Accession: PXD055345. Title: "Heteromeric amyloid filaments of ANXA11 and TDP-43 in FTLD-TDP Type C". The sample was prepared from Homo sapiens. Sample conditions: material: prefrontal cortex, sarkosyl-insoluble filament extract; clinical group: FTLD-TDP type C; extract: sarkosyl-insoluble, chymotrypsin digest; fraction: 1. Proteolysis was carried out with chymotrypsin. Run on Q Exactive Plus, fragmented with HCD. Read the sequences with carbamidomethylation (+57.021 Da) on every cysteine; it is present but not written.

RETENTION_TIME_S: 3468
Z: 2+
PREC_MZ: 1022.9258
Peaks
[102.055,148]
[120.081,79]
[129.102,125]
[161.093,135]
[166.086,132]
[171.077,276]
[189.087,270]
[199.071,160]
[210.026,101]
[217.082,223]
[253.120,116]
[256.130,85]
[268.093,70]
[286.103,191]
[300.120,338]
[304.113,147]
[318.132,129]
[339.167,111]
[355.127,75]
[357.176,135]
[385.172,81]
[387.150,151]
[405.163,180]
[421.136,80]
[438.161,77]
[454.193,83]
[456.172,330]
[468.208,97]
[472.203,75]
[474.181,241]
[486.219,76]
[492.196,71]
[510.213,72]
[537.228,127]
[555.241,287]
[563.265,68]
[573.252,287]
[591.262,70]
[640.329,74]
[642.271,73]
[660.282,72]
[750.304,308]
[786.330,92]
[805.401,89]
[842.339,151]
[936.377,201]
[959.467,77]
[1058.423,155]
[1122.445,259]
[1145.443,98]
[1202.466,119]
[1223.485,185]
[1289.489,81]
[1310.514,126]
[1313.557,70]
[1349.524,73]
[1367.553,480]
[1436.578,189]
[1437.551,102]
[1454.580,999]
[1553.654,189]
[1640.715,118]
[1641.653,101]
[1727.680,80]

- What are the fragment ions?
  y1 +F at 166.086 | y2 +S at 253.120 | y7 at 750.304 | y8 +W at 936.377 | y10 +GQ[Deamidated] at 1122.445 | y11 +T at 1223.485 | y12 +S at 1310.514 | y13 +G at 1367.553 | y14 +S at 1454.580 | y15 +V at 1553.654 | b2 +TS at 189.087 | b3 +E at 318.132 | b4 +S at 405.163 | b5 +S at 492.196 | b6 +V at 591.262 | y13-H2O at 1349.524 | y14-H2O at 1436.578 | y14-NH3 at 1437.551 | b2-H2O at 171.077 | b3-H2O at 300.120 | b4-H2O at 387.150 | b5-H2O at 474.181 | b6-H2O at 573.252 | b7-H2O at 660.282 | a2 at 161.093 | a6 at 563.265 | internal-SE-H2O at 199.071 | internal-SE at 217.082 | internal-SES-H2O at 286.103 | internal-SES at 304.113 | E immonium at 102.055 | F immonium at 120.081

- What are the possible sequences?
  TSESSVSGSTGQ[Deamidated]WHSESGSF (confidence 0.95)

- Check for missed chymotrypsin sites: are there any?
  The sequence shows 1: after W13.